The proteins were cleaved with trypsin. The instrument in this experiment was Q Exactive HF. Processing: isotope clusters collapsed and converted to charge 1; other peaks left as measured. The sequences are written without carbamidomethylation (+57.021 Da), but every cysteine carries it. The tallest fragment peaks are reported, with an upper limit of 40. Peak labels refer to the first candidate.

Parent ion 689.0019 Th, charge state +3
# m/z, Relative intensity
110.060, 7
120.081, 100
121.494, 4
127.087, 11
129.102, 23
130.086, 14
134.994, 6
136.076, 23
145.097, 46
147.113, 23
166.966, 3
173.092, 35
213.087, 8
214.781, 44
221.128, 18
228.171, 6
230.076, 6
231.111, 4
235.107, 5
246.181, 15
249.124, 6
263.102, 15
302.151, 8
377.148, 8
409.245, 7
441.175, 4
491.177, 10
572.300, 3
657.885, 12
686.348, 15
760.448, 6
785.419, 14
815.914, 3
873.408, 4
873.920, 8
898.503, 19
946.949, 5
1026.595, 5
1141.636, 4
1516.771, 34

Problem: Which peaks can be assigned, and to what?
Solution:
ion	m/z
F immonium	120.081
y1-H2O+	129.102
y1-NH3+	130.086
Y immonium	136.076
a2+	145.097
y1+	147.113
b2+	173.092
internal PD	213.087
internal TF-CO	221.128
y2-H2O+	228.171
internal DN	230.076
internal TF-H2O	231.111
internal FD-CO	235.107
y2+	246.181
internal TF	249.124
internal FD	263.102
b3-H2O+	302.151
internal FDN	377.148
y3+	409.245
internal NYY	441.175
internal PDYD	491.177
y4+	572.300
y5+	686.348
y6+	785.419
y13++	815.914
y14++	873.408
y7+	898.503
y15++	946.949
y8+	1026.595
y9+	1141.636
y12+	1516.771

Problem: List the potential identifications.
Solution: ATFDNPDYDKLVNYYVK - 99%

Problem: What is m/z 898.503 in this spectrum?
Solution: m/z 898.503 is labelled y7+, which refers to the last 7 residues (LVNYYVK), charge 1+.